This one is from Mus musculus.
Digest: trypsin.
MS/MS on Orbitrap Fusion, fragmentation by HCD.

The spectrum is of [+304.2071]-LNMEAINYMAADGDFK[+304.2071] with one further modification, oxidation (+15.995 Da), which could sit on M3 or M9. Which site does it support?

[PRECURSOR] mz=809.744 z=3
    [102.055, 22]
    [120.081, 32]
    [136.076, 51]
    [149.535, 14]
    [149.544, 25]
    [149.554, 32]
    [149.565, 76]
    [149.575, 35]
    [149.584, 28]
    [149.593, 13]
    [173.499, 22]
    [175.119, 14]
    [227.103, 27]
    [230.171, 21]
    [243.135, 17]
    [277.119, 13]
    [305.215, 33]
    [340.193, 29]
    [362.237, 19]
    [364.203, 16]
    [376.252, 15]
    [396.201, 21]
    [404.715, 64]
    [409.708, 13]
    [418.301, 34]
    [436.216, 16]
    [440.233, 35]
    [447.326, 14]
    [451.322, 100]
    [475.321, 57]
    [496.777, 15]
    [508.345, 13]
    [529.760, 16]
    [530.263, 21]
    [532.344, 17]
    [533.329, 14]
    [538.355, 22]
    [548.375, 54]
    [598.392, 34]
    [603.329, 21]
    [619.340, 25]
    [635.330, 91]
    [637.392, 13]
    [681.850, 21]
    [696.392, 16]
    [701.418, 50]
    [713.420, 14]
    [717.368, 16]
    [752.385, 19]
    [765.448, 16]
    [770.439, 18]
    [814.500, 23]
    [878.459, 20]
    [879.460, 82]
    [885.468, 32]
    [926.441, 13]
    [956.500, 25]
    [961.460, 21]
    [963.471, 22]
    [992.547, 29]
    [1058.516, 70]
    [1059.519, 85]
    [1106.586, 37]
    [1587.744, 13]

It sits on M3: [+304.2071]-LNM[+15.9949]EAINYMAADGDFK[+304.2071]. Putting the modification on M3 matches b5 at 879.460, b6 at 992.547 and b7 at 1106.586; putting it on M9 does not.

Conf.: secure, 99%
Ions assigned: 102.055 imm E, 120.081 imm F, 136.076 imm Y, 305.215 cleaved tag, 418.301 b1, 451.322 y1, 532.344 b2, 598.392 y2, 696.392 y3-NH3, 713.420 y3, 770.439 y4, 879.460 b5, 885.468 y5, 956.500 y6, 992.547 b6, 1106.586 b7